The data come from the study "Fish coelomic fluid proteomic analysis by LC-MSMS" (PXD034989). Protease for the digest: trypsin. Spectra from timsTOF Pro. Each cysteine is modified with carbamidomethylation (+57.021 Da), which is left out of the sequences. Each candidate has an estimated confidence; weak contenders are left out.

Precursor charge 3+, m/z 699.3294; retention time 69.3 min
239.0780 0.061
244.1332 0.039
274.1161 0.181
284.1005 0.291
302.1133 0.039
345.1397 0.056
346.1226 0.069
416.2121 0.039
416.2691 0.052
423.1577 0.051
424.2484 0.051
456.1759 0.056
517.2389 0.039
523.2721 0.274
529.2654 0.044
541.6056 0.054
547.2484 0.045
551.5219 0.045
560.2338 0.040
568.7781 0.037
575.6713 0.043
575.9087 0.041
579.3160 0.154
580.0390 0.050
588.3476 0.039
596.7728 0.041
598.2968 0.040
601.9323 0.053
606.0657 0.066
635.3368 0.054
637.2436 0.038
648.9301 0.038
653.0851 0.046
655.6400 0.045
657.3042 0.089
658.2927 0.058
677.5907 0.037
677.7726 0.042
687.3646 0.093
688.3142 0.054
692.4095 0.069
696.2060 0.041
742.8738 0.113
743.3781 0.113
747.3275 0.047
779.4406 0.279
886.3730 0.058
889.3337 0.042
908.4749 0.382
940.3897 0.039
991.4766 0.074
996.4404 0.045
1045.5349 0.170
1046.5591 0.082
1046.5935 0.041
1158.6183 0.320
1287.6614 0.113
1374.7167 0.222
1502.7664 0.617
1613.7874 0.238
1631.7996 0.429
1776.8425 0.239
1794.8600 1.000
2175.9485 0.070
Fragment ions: 416.27 is y(3) +QLR, 579.32 is y(4) +Y, 692.41 is y(5) +I, 779.44 is y(6) +S, 908.47 is y(7) +E, 1045.53 is y(8) +H, 523.27 is y(8) 2+, 1158.62 is y(9) +L, 687.36 is y(11) 2+ +SQ, 1502.77 is y(12) +E, 1631.80 is y(13) +E, 1794.86 is y(14) +Y, 302.11 is b(2) +DW, 635.34 is y(10)-NH3 2+, 742.87 is y(12)-H2O 2+, 743.38 is y(12)-NH3 2+, 1613.79 is y(13)-H2O, 1776.84 is y(14)-H2O, 284.10 is b(2)-H2O, 274.12 is a(2), 345.14 is internal ESQ, 346.12 is internal EES
Ranked matches:
  DWYEESQLHESIYQLR (prob. 0.99)
Mods: none | Calculated monoisotopic mass: 2094.9647 Da | Intensity explained: 69% | Bond coverage: 11 of 15 | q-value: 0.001 | Precursor neutral mass: 2094.966 Da